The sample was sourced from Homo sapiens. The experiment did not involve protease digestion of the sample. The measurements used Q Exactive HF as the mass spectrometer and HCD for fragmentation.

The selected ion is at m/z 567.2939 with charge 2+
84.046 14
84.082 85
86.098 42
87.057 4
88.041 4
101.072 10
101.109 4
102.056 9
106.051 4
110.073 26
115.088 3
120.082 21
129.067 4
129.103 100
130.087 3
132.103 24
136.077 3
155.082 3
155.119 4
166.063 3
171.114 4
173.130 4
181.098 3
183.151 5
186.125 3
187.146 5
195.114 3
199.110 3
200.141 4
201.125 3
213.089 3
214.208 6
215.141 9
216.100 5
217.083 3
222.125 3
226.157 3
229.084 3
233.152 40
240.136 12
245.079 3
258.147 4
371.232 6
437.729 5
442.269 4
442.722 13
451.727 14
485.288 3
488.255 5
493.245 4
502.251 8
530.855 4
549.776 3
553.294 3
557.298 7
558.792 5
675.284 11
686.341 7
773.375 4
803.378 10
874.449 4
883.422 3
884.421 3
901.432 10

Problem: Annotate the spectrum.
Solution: 132.103: y1; 233.152: y2; 258.147: b2; 371.232: b3; 442.269: b4; 557.298: b5; 686.341: b6; 773.375: b7; 901.432: b8; 215.141: y2-18; 675.284: y6-17; 240.136: b2-18; 883.422: b8-18; 101.109: a1; 84.046: E-18 immonium; 84.082: K-17 immonium; 86.098: L/I immonium; 88.041: D immonium; 101.072: Q immonium; 102.056: E immonium

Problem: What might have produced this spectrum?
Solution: KELADESQTL (very high, 99%)